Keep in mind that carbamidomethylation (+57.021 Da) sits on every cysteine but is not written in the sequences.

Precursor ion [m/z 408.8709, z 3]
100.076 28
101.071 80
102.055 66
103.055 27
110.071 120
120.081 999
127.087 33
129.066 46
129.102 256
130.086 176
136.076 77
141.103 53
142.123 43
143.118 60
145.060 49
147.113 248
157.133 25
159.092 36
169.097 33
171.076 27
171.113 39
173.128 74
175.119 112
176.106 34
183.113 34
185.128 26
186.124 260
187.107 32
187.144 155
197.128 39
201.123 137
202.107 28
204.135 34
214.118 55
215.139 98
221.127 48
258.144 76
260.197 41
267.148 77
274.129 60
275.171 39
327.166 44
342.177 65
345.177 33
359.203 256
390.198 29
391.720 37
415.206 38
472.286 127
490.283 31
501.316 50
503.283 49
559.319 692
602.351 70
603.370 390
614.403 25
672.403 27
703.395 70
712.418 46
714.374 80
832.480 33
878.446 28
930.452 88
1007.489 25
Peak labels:
immonium F 120.081
y1-H2O 129.102
y1 147.113
y1-NH3 130.086
immonium H 110.071
y8 930.452
y6 714.374
a2 267.148
immonium E 102.055
y2 260.197
y7++ 415.206
y4 490.283
ID: FFTDSHETIK [highly likely]
Mods: none
Calculated mass: 1223.5823 Da
Explained intensity: 35%
Cleavages seen: 6 of 9
Stretches of unproven order: S5-H6, E7-T8

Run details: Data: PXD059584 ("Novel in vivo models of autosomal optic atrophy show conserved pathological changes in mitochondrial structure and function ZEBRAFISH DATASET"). Sample source (organism): Danio rerio. Recorded for this sample: material: larval heads. Peptides were produced with trypsin as the protease. Data acquired on Q Exactive. These are deconvoluted peaks, so an ion of higher charge, the precursor included, can appear at its 1+ m/z.